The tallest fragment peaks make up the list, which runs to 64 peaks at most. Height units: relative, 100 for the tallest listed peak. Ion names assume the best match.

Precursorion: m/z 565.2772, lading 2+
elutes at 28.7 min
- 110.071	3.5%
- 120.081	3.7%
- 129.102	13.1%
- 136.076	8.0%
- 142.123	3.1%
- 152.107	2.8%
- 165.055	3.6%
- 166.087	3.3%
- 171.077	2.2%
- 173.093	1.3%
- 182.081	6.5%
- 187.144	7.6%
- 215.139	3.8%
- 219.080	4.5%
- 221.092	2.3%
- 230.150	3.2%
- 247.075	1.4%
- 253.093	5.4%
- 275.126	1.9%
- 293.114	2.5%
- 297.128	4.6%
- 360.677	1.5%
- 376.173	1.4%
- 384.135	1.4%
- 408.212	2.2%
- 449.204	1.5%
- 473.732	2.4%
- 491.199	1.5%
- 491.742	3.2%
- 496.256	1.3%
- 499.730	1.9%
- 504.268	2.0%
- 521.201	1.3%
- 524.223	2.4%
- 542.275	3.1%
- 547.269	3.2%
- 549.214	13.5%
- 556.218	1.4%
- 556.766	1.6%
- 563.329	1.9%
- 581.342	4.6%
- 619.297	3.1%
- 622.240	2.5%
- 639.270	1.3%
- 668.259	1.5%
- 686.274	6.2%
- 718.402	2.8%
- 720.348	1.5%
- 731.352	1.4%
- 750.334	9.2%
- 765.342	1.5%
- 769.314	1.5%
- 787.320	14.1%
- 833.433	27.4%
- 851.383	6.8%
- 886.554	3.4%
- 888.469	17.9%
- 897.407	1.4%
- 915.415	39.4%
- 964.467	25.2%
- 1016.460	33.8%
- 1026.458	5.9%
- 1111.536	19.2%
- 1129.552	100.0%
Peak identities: 166.09 [y_1], 297.13 [y_2], 549.21 [y_4], 686.27 [y_5], 787.32 [y_6], 915.42 [y_7], 1016.46 [y_8], 215.14 [b_2], 581.34 [b_5], 718.40 [b_6], 833.43 [b_7], 964.47 [b_8], 668.26 [y_5-18], 769.31 [y_6-18], 897.41 [y_7-18], 449.20 [y_7-18^2], 499.73 [y_8-18^2], 563.33 [b_5-18], 408.21 [b_7-18^2], 473.73 [b_8-18^2], 187.14 [a_2], 556.77 [precursor-17^2], 1129.55 [precursor], 219.08 [internal DM-28], 230.15 [internal TK], 247.08 [internal DM], 253.09 [internal HD], 275.13 [internal HH], 376.17 [internal THH], 384.14 [internal HDM], 491.20 [internal THHD], 504.27 [internal KTHH], 110.07 [imm(H)], 120.08 [imm(F)]
Sequence: LTKTHHDMF
Estimated probability: 0.99
Elemental formula: C50H76N14O14S
Calculated monoisotopic mass: 1128.5386 Da
Mass error: +1.1 ppm
Matched intensity: 71%
Bonds covered: 8 of 8

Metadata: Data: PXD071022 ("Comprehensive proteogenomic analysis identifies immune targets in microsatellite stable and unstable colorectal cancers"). Organism of origin: Homo sapiens. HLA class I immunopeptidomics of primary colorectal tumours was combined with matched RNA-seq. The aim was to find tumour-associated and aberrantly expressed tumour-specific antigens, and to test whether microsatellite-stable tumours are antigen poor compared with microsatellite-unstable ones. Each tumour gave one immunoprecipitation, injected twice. Sample details: material: primary tumor tissue (colon); clinical group: colorectal adenocarcinoma; extract: HLA class I peptides (W6/32 immunoprecipitation). A protease was not used on the sample before the peptides were measured. Which instrument? Orbitrap Ascend.